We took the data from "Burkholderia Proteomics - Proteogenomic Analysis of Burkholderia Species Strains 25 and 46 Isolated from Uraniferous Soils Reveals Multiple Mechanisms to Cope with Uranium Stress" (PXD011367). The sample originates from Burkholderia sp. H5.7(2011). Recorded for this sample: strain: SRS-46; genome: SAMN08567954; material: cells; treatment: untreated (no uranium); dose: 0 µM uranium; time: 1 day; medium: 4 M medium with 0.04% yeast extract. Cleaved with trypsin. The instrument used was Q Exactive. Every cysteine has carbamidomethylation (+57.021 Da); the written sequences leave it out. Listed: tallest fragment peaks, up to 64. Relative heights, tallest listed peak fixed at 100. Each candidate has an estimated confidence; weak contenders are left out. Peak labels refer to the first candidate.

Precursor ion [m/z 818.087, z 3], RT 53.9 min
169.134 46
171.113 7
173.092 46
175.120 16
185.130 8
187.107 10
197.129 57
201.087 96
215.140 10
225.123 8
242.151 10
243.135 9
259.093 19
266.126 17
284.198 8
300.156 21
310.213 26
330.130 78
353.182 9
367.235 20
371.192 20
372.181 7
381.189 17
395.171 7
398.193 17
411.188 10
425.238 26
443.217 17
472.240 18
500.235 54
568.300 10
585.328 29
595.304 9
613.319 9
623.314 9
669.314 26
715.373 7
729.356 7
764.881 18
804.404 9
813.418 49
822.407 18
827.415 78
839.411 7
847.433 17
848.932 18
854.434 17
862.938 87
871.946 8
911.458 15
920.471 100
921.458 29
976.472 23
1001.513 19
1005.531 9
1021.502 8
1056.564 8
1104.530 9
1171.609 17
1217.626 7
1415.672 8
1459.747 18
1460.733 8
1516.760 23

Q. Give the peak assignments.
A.
920.471  y(17)^2+
201.087  b(2)
862.938  y(16)-H2O^2+
330.130  b(3)
197.129  int PV
500.235  b(5)
173.092  a(2)
169.134  int PV-CO
585.328  a(6)
425.238  int PVLD
310.213  int IPV
669.314  int PVLDED
300.156  int ELG
367.235  int GIPV
1001.513  y(9)
259.093  int EE
822.407  y(15)^2+
472.240  a(5)
1171.609  y(11)
443.217  b(4)
266.126  int HQ
381.189  y(4)
847.433  y(8)-NH3
911.458  y(17)-H2O^2+
215.140  int EL-CO
242.151  int QL
187.107  y(2)
613.319  b(6)
1005.531  y(19)^2+
623.314  y(6)
243.135  int EL
595.304  b(6)-H2O
284.198  int LGI
871.946  y(16)^2+
225.123  int EL-H2O
1415.672  y(13)
171.113  int LG
395.171  int EGHA

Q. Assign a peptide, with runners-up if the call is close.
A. AEELGIPVLDEDGLHQLLEGHAP (confidence 0.99)